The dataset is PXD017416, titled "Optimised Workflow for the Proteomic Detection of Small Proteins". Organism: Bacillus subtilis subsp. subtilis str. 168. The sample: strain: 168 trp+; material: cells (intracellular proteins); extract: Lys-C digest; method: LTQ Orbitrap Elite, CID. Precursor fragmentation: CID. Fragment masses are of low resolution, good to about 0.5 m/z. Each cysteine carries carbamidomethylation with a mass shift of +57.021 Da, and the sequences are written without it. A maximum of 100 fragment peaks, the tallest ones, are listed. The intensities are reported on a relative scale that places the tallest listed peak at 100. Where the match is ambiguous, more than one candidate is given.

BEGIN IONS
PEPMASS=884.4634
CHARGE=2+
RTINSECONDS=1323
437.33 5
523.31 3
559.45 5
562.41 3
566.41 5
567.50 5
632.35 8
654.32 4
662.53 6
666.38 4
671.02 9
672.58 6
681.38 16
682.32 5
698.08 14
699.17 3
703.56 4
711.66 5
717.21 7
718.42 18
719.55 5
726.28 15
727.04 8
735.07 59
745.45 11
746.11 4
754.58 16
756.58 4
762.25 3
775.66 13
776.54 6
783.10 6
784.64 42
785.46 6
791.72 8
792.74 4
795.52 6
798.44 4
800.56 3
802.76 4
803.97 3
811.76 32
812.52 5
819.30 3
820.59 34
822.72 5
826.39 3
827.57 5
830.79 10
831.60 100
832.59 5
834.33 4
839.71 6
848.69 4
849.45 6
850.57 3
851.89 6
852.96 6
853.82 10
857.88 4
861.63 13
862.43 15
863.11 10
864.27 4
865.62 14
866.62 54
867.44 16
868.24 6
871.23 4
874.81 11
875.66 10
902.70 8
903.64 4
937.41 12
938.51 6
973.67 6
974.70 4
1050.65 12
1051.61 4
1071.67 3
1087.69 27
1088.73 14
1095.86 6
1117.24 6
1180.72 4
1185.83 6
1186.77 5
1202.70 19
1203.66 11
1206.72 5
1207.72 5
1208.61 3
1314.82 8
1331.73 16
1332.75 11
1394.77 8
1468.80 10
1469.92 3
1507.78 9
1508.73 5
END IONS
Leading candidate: TVVHEDNAAIRGMINK
ID confidence: 99%
Modified residues: none; Elemental formula: C74H126N24O24S; Calculated mass: 1766.9098 Da; Share of listed intensity explained: 60%; Bond coverage: 13 of 15; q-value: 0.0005; Taxon: Bacillus subtilis; Termini: one end was not made by the enzyme; Residues the ladder does not order: T1-V2, G12-M13
Peak assignments: [(562.41, "y5"), (718.42, "y6 +R"), (831.60, "y7 +I"), (973.67, "y9 +AA"), (1087.69, "y10 +N"), (1202.70, "y11 +D"), (1331.73, "y12 +E"), (1468.80, "y13 +H"), (735.07, "y13^2"), (784.64, "y14^2 +V"), (437.33, "b4"), (566.41, "b5 +E"), (681.38, "b6 +D"), (795.52, "b7 +N"), (866.62, "b8 +A"), (937.41, "b9 +A"), (1050.65, "b10 +I"), (1206.72, "b11 +R"), (1394.77, "b13 +GM"), (698.08, "b13^2"), (1507.78, "b14 +I"), (754.58, "b14^2"), (811.76, "b15^2 +N"), (775.66, "y14-H2O^2"), (849.45, "b8-NH3"), (682.32, "b6 isotope"), (719.55, "y6 isotope"), (832.59, "y7 isotope"), (850.57, "b8-NH3 isotope"), (867.44, "b8 isotope"), (938.51, "b9 isotope"), (974.70, "y9 isotope"), (1051.61, "b10 isotope"), (1088.73, "y10 isotope"), (1203.66, "y11 isotope"), (1207.72, "b11 isotope"), (1332.75, "y12 isotope"), (1469.92, "y13 isotope"), (1508.73, "b14 isotope")]